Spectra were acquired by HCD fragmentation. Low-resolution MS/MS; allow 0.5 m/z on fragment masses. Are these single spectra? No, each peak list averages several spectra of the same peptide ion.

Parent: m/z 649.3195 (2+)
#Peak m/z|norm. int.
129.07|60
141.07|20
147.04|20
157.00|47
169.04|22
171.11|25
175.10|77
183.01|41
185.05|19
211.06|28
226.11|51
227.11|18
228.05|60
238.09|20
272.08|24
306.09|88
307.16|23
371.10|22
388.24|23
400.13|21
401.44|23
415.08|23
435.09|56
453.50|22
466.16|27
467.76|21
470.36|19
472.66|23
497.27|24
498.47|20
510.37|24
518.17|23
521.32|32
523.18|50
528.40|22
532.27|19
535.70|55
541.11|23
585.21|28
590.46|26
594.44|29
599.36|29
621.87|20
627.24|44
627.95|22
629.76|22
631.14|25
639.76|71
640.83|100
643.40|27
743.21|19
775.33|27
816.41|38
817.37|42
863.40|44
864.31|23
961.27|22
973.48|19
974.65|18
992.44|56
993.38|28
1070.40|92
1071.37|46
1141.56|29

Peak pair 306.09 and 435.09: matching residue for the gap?
With a residue mass of 129.04, glutamate (E) matches the gap of 129.00.

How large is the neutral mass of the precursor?
Multiplying (m/z − 1.00728) by 2 gives a neutral mass of 1296.624 Da.

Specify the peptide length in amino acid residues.
The peptide is 11 residues long.

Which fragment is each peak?
  175.10 y1
  306.09 y2
  435.09 y3
  775.33 y6
  388.24 y6^2+
  973.48 y8
  1070.40 y9
  535.70 y9^2+
  1141.56 y10
  228.05 b2
  523.18 b5
  863.40 b8
  992.44 b9
  157.00 y1-H2O
  211.06 b2-NH3
  129.07 a1
  864.31 b8 isotope
  993.38 b9 isotope
  1071.37 y9 isotope

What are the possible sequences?
RAPPTPQDEMR - 0.99

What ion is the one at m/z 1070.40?
The ion y9 gives the peak at m/z 1070.40; it corresponds to the last 9 residues (PPTPQDEMR), charge 1+.

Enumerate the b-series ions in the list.
b2, b5, b8 and b9.